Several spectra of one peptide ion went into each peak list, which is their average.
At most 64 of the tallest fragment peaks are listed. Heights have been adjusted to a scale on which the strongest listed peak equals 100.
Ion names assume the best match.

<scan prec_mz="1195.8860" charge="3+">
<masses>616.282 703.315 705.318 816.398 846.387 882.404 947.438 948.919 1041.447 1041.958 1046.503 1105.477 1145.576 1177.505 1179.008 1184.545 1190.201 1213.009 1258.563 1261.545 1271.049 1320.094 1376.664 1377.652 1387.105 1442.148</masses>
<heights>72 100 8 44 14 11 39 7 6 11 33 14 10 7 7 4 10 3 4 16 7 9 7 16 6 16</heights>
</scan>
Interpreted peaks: 616.282 y5, 703.315 y6, 816.398 y7, 947.438 y8, 1046.503 y9, 1145.576 y10, 1376.664 y13, 846.387 y15^2+, 882.404 b15^2+, 1105.477 b18^2+, 1177.505 b20^2+, 1320.094 b23^2+, 1442.148 b25^2+, 1261.545 b22-H2O^2+, 1190.201 p-NH3^3+
ID: AIMSNEEFDNLKEELMWEGSSVVMLSPDEQK
Chance of being right: 90%
Chemical formula: C154H241N37O55S3
Explained intensity: 83%
Stretches of unproven order: A1-L15, W17-E18, G19-S20, P27-K31

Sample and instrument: The sample material stems from Zea mays. The method of fragmentation was CID.